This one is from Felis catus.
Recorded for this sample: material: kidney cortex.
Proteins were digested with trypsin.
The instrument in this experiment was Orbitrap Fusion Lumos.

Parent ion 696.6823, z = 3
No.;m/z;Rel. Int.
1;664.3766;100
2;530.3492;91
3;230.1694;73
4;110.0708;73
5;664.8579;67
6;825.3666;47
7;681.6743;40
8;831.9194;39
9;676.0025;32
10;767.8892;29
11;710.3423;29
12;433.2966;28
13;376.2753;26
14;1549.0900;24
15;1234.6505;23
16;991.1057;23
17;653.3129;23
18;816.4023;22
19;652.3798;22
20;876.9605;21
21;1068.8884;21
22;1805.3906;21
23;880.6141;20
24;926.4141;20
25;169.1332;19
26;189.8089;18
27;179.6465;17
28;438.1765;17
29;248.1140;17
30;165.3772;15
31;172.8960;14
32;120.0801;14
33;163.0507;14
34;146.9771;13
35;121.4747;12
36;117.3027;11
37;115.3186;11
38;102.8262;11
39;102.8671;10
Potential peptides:
1. [TMT6plex]-YMEGDTSQQSTTPGK[TMT6plex] (prob. 0.99)
PTMs: a TMT 6/10/11-plex tag on the N-terminus and a TMT 6/10/11-plex tag on K15
Formula: C82[13C]8H144N20[15N]2O32S
Calculated mass: 2087.0247 Da
Precursor mass error: +0.2 ppm
Explained intensity: 30%
From protein: Sodium-dependent phosphate transport protein 2B (SLC34A2, A0ABI7XXQ9)
Protein positions: 17-31
Order not fixed by the main ion series: Y1-E3, S7-T12
Annotated peaks:
y3	530.3492
intact tag	230.1694
b5	825.3666
b4	710.3423
y2	433.2966
y1	376.2753
b3	653.3129
b6	926.4141